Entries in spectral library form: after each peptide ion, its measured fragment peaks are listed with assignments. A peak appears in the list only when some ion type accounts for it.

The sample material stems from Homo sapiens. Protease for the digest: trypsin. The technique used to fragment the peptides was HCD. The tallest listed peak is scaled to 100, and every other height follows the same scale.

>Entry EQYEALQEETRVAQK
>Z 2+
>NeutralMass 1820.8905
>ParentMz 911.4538
#mz,Relative intensity,label
129.102,32.16,y1-H2O
130.086,22.42,y1-NH3
136.076,85.73,imm Y
147.113,33.21,y1
240.097,64.79,b2-H2O
257.162,22.31,y2-H2O
258.109,84.98,b2
258.145,25.49,y2-NH3
275.173,17.50,y2
293.113,54.43,int YE
346.209,26.84,y3
364.151,45.13,int YEA
403.161,59.00,b3-H2O
532.201,36.82,b4-H2O
601.380,17.42,y5
603.242,31.93,b5-H2O
621.254,23.01,b5
636.850,19.47,y11^2
702.427,40.93,y6
734.339,18.75,b6
782.906,41.39,y13^2
831.468,44.80,y7
902.445,100.00,prec-H2O^2
960.504,67.44,y8
1071.549,21.13,y9-NH3
1088.568,86.33,y9
1201.655,65.81,y10
1272.689,55.55,y11
1401.722,29.34,y12
1402.727,29.76,y12 iso1
1547.744,22.21,b13
1564.802,31.74,y13
P(correct): 0.99

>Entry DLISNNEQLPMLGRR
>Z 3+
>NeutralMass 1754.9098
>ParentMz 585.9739
#mz,Relative intensity,label
175.118,7.22,y1
201.122,71.00,a2
202.082,2.69,int SN
229.117,26.81,b2
365.211,5.37,y6^2
371.214,2.70,y3-NH3
372.149,1.83,int NEQ
421.752,1.98,y7^2
445.167,1.87,int SNNE
477.271,3.63,y8-NH3^2
485.783,10.42,y8^2
541.297,1.94,y9-H2O^2
541.799,2.09,y9-H2O^2 iso1
550.306,4.22,y9^2
555.305,3.39,int PMLGR
598.814,1.70,y10-NH3^2
607.322,7.35,y10^2
615.333,6.45,y5-NH3
655.834,3.97,y11-NH3^2
664.345,14.75,y11^2
698.856,4.45,y12-H2O^2
699.350,11.64,y12-NH3^2
707.861,100.00,y12^2
712.388,16.56,y6-NH3
729.413,6.04,y6
755.398,3.06,y13-H2O^2
755.895,6.12,y13-NH3^2
764.403,47.83,y13^2
825.468,3.20,y7-NH3
P(correct): 0.99

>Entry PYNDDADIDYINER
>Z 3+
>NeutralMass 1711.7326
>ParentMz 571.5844
#mz,Relative intensity,label
136.075,97.36,imm Y
175.119,30.00,y1
201.123,15.21,int DI-CO
229.118,14.45,int DI
233.128,14.54,a2
251.102,21.28,int DY-CO
261.123,12.00,b2
279.096,7.89,int DY
304.161,8.76,y2
357.177,8.15,int INE
375.166,15.03,b3
401.177,14.77,y3-NH3
418.203,100.00,y3
490.192,24.94,b4
531.287,92.48,y4
605.219,33.96,b5
676.252,12.23,b6
694.351,88.18,y5
774.254,10.83,b7-NH3
791.278,87.89,b7
809.376,99.02,y6
1019.388,15.39,b9
P(correct): 0.99

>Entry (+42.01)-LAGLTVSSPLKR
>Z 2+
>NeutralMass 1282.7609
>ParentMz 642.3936
#mz,Relative intensity,label
128.108,7.56,a1
156.103,11.30,b1
175.121,14.01,y1
227.141,28.03,b2
284.163,89.79,b3
397.247,14.53,b4
444.272,16.89,y8^2
480.285,19.89,b5-H2O
498.295,11.11,b5
500.813,3.69,y9^2
513.356,11.08,y4
529.329,15.32,y10^2
564.846,20.89,y11^2
579.355,10.64,b6-H2O
600.393,17.44,y5
633.389,14.44,prec-H2O^2
687.419,68.16,y6
786.491,44.24,y7
887.537,100.00,y8
1000.619,9.78,y9
1057.656,17.25,y10
1128.677,6.66,y11
1129.687,6.71,y11 iso1
P(correct): 0.99

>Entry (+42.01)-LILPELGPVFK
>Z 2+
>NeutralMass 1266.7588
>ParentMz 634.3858
#mz,Relative intensity,label
120.081,2.03,imm F
128.107,46.17,a1
129.102,2.32,y1-H2O
147.113,2.83,y1
199.108,4.07,int PE-CO
199.180,3.03,int IL-CO
227.102,8.91,int PE
227.175,2.03,int IL
241.191,100.00,a2
251.175,4.65,b2-H2O
254.150,1.67,int GPV
269.186,76.12,b2
276.170,1.56,y2-H2O
294.181,7.64,y2
340.186,5.52,int LPE
367.234,1.95,int LGPV
382.270,4.53,b3
397.208,3.13,int PELG
401.218,1.50,int GPVF
443.755,27.56,y8^2
490.302,10.42,y4
500.297,3.91,y9^2
547.323,15.62,y5
593.329,5.73,int PELGPV
660.407,18.35,y6
789.450,7.76,y7
868.492,2.07,y8-H2O
886.503,77.98,y8
999.587,26.17,y9
P(correct): 0.99